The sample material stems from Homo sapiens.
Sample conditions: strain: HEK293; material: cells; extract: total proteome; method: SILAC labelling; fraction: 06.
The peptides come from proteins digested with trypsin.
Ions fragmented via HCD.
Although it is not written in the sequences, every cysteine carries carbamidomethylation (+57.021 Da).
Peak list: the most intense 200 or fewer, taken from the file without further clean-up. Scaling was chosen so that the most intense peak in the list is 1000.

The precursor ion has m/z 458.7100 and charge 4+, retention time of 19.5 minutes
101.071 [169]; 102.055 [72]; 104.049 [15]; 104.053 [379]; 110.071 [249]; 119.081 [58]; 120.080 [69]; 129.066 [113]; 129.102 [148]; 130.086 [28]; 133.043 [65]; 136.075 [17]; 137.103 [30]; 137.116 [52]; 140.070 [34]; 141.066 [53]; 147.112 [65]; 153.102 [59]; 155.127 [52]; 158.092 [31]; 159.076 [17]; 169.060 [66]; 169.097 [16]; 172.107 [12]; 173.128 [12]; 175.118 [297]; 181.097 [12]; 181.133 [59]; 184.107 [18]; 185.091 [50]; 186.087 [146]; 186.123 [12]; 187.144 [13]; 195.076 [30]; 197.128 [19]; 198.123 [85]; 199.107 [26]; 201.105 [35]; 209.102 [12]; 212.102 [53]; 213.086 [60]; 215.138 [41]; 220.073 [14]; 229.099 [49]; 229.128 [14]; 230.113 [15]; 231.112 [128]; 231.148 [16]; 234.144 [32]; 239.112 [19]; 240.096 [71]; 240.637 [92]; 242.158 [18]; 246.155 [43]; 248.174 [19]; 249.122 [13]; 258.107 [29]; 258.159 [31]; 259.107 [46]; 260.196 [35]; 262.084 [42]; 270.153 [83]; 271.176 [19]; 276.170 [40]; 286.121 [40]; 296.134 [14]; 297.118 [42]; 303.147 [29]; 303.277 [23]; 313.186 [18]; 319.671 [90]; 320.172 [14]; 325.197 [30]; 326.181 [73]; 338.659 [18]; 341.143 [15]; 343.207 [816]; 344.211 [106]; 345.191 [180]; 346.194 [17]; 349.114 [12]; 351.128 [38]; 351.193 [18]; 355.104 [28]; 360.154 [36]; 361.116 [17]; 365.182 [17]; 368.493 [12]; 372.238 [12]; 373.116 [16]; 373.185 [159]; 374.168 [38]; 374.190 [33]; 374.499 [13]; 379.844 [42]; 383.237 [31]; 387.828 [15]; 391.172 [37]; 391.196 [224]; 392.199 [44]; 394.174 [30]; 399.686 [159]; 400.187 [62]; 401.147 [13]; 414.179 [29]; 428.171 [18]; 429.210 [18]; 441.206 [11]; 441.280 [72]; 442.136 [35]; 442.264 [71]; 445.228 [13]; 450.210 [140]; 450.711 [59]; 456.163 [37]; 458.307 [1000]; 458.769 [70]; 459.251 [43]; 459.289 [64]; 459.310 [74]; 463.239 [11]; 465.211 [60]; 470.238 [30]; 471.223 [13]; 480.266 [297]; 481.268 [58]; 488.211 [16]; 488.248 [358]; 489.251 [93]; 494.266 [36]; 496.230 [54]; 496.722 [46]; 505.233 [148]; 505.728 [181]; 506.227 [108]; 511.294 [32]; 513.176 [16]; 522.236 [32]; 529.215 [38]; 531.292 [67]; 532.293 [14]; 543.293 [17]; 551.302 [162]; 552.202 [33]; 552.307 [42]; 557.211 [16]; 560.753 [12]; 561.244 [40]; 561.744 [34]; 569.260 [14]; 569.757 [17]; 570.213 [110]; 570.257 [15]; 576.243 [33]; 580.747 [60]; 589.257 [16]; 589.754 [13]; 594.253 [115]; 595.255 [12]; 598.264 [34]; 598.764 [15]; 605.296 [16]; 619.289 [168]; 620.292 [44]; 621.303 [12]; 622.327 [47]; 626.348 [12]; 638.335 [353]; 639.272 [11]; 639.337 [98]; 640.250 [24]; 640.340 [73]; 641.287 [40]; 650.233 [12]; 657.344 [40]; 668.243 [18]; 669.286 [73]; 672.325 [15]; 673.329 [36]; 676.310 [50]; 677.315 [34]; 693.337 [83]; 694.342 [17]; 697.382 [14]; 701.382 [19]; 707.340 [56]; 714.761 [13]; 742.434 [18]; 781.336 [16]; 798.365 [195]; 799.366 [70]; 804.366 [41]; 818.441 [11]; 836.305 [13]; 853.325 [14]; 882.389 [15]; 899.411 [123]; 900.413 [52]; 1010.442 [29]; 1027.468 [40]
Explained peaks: y1 175.12 | y2 246.16 | y3 343.21 | y3^2 172.11 | y4 480.27 | y4^2 240.64 | y5 551.30 | y6 638.34 | y6^2 319.67 | y7 798.37 | y7^2 399.69 | y8 899.41 | y8^2 450.21 | b2 276.17 | b3 391.20 | b4 488.25 | b5 619.29 | b6 676.31 | b6^2 338.66 | b7 804.37 | y1-NH3 158.09 | y2-NH3 229.13 | y3-H2O 325.20 | y3-NH3 326.18 | y4-NH3 463.24 | y6-NH3 621.30 | y7-NH3 781.34 | y7-NH3^2 391.17 | y8-NH3 882.39 | y8-H2O^2 441.21 | y9-H2O 1010.44 | y9-H2O^2 505.73 | y10-H2O^2 569.76 | y11-H2O^2 598.26 | b2-H2O 258.16 | b3-H2O 373.19 | b3-NH3 374.17 | b4-H2O 470.24 | b4-NH3 471.22 | b7-NH3^2 394.17 | a2 248.17 | int. SA-H2O 141.07 | int. SA 159.08 | int. PA 169.10 | int. DP-CO 185.09 | int. GQ 186.09 | int. PM-CO 201.11 | int. AH 209.10 | int. DP 213.09 | int. PM 229.10 | int. QQ(+0.98)-CO 230.11 | int. QQ(+0.98) 258.11 | int. TC 262.08 | int. PMG 286.12 | int. SAH 296.13 | int. TCS 349.11 | int. FDP 360.15 | int. DPMG 401.15 | int. PMGQ 414.18 | int. CSAH 456.16 | Q immonium 101.07 | M immonium 104.05 | H immonium 110.07 | F immonium 120.08 | C(cam) immonium 133.04 | y6^2+i 320.17 | y3+i 344.21 | b3-H2O+i 374.19 | b3+i 392.20 | y7^2+i 400.19 | y8^2+i 450.71 | y4+i 481.27 | b4+i 489.25 | y9-H2O^2+i 506.23 | y5+i 552.31 | y10-H2O^2+i 570.26 | y11-H2O^2+i 598.76 | b5+i 620.29 | y6+i 639.34 | y6+2i 640.34 | b6+i 677.32 | y7+i 799.37 | y8+i 900.41
Interpretation: KFDPMGQQ(+0.98)TCSAHPAR
Reliability: tentative, 40%
Other contenders: KFDPMGQQTCSAHPAR isolated at M+1 - speculative, 35%; KFDPMGQ(+0.98)QTCSAHPAR - speculative, 20%
Protein's organism: Homo sapiens